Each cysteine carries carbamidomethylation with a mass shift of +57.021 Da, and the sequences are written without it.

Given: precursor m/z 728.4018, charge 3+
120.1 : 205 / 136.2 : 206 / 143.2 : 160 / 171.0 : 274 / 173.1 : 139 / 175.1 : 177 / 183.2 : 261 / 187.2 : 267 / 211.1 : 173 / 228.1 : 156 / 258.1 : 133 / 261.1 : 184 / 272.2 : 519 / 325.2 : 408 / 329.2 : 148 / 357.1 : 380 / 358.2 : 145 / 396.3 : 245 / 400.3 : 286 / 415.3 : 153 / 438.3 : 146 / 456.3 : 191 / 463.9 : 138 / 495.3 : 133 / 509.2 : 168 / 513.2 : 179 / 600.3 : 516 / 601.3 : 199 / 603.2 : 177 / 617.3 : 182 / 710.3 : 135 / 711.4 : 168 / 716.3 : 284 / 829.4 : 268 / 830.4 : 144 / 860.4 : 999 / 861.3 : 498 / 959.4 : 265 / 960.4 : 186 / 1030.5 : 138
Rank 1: VAGEVFILPLNAVMESLQPR
Estimated confidence: 0.99
Molecular formula: C99H163N25O28S; Intensity explained: 68%; Bond coverage: 15 of 19; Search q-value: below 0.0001; Measured neutral mass: 2182.184 Da; Stretches of unproven order: V1-A2, P9-N11, M14-E15
Peak annotations:
ion	m/z
y1	175.1
y2	272.2
y3	400.3
y4	513.2
y5	600.3
y7	860.4
y8	959.4
y9	1030.5
b2	171.0
b3	228.1
b4	357.1
b5	456.3
b6	603.2
b7	716.3
b8	829.4
b8^2+	415.3
y4-H2O	495.3
y6-H2O	711.4
b5-H2O	438.3
imm(F)	120.1
y5 isotope	601.3
b8 isotope	830.4
y7 isotope	861.3
y8 isotope	960.4

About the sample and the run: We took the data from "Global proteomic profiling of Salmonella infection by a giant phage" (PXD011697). Sampled organism(s): Salmonella phage SPN3US. Recorded for this sample: material: cells; medium: M9CA medium with glucose. Enzymatic digestion was performed using trypsin. Spectra from Orbitrap Fusion Lumos. Expect fragment mass errors of up to 0.5 m/z.